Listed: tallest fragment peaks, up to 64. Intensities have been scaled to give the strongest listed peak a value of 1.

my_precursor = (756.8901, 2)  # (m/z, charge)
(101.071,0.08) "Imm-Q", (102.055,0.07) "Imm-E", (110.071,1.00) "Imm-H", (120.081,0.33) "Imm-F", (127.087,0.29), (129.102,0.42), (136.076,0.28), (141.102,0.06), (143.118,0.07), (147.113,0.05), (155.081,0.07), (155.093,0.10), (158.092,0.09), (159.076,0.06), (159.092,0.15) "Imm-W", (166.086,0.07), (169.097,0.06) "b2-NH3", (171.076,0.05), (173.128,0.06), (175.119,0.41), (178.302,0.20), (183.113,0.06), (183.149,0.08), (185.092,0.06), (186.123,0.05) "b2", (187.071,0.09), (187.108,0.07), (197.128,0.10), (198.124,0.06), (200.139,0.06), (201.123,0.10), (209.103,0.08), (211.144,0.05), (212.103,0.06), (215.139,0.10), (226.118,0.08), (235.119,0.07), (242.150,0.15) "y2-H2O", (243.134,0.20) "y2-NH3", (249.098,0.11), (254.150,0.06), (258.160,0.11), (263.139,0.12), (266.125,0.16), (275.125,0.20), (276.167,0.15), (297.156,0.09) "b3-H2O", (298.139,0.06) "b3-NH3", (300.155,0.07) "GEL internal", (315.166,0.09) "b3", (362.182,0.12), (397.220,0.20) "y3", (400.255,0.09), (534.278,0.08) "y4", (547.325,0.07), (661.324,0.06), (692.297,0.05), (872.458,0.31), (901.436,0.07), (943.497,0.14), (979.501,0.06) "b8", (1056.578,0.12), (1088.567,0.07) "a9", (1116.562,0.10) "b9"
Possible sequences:
  KGELFFWAHHQL	fair

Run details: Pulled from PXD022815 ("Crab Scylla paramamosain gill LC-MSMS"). organism=Scylla paramamosain. Gill proteins extracted with 8 M urea and sonication, cleaned up, separated by SDS-PAGE in five fractions, in-gel trypsin digestion, fractions pooled; C18 nanoLC with 194 min gradient on Orbitrap Fusion Lumos, DDA HCD; MaxQuant LFQ. Digestion enzyme: trypsin. For these measurements the instrument was Orbitrap Fusion Lumos and fragmentation was done by HCD.